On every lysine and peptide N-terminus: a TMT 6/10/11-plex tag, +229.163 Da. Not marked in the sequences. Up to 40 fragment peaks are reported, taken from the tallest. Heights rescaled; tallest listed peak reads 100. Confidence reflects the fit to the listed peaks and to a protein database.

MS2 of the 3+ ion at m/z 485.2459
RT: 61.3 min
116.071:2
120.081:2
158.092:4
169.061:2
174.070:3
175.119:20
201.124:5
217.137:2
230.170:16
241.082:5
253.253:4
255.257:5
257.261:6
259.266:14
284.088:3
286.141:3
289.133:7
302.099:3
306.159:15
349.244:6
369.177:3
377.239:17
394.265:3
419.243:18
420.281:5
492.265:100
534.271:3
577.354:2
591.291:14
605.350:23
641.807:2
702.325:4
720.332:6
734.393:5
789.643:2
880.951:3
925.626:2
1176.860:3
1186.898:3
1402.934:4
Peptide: FN[+0.9840]LEEGDIMR
Confidence: confident
Precursor mass error: +2.5 ppm; Protein's organism: Pisum sativum
Explained peaks:
m/z 120.081: Imm-F
m/z 158.092: y1-NH3
m/z 175.119: y1
m/z 230.170: whole tag
m/z 284.088: EGD-H2O internal
m/z 286.141: GDI internal
m/z 289.133: y2-NH3
m/z 302.099: EGD internal
m/z 306.159: y2
m/z 349.244: a1
m/z 377.239: b1
m/z 419.243: y3
m/z 492.265: b2
m/z 534.271: y4
m/z 577.354: a3
m/z 591.291: y5
m/z 605.350: b3
m/z 702.325: y6-H2O
m/z 720.332: y6
m/z 734.393: b4

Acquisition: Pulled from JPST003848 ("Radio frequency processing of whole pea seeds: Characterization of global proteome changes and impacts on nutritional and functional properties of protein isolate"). Source organism: Lathyrus oleraceus subsp. oleraceus. Sample details: material: seed protein isolate. Enzyme: trypsin. The instrument was Q Exactive.